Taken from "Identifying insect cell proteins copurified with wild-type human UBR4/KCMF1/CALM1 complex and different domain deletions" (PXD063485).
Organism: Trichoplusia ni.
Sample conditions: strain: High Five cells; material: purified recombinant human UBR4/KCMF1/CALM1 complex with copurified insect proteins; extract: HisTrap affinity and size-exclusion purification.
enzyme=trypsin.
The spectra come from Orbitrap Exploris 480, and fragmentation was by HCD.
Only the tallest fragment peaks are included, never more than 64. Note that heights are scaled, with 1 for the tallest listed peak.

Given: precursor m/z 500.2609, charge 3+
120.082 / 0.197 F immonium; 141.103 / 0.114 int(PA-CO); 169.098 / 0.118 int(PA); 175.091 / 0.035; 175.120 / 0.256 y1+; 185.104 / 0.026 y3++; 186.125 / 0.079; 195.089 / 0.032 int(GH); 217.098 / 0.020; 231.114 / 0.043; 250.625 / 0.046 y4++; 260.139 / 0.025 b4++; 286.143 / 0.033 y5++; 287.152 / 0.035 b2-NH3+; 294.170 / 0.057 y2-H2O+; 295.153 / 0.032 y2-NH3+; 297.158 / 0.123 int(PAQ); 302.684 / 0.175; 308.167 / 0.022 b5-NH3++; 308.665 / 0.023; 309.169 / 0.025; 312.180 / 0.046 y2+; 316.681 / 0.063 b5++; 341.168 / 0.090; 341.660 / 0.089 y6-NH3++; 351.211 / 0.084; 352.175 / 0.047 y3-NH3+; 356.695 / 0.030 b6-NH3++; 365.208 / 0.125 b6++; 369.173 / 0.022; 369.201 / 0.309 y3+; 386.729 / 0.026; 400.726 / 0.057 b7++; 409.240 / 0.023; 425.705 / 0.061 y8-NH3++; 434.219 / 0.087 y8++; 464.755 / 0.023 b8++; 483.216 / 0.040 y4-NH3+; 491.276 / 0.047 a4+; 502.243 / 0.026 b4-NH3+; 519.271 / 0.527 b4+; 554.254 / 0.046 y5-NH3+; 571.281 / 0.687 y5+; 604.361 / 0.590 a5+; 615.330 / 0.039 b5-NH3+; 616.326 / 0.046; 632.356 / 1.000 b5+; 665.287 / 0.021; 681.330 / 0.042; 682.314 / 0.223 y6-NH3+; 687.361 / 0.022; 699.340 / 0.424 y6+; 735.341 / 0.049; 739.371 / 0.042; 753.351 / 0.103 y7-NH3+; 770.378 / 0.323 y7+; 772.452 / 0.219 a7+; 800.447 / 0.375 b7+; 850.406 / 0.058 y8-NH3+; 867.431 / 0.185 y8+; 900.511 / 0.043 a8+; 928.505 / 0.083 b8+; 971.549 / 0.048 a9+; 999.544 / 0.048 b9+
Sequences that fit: {"FRTNLPAQAMGHR": "99%"}
Mass error: -1.0 ppm | Matched intensity: 89% | Neutral mass: 1497.761 Da | Residues the ladder does not order: F1-N4